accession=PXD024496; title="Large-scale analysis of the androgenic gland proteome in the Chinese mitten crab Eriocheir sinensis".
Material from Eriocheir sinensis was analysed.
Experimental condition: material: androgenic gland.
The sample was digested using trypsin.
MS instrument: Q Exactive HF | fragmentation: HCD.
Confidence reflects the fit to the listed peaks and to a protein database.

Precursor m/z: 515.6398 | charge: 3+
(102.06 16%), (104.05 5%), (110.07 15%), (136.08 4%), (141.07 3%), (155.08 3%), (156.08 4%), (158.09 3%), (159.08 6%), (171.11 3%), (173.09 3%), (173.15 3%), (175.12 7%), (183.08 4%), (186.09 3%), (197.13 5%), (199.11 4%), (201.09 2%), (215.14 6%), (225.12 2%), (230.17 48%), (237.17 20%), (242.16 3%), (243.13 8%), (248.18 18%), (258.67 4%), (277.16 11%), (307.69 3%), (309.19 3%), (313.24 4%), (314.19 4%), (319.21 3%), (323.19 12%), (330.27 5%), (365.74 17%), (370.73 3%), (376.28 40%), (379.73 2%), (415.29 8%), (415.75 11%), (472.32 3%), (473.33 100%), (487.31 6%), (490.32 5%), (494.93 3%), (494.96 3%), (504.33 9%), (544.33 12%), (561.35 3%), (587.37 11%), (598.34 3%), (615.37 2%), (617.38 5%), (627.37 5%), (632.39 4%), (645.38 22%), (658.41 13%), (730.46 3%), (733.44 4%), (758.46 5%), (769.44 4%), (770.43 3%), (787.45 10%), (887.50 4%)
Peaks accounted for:
  376.28 y1 +K[TMT6plex]
  473.33 y2 +P
  237.17 y2++
  587.37 y3 +N
  658.41 y4 +A
  787.45 y5 +E
  159.08 b2 +TG
  258.67 b3++ +K[TMT6plex]
  645.38 b4 +E
  323.19 b4++
  758.46 b5 +I
  379.73 b5++
  887.50 b6 +E
  769.44 y5-H2O
  770.43 y5-NH3
  141.07 b2-H2O
  627.37 b4-H2O
  314.19 b4-H2O++
  370.73 b5-H2O++
  617.38 a4
  730.46 a5
  158.09 int(AN-CO)
  173.09 int(EA-CO)
  183.08 int(EA-H2O)
  186.09 int(AN)
  201.09 int(EA)
  215.14 int(EI-CO)
  225.12 int(EI-H2O)
  243.13 int(EI)
  415.29 int(GK[TMT6plex])
  487.31 int(K[TMT6plex]E)
  544.33 int(GK[TMT6plex]E)
  102.06 E immonium
  230.17 intact tag
Putative peptide: TGK[TMT6plex]EIEANPK[TMT6plex] [confident]
Share of listed intensity explained: 70%; Bonds covered: 8 of 9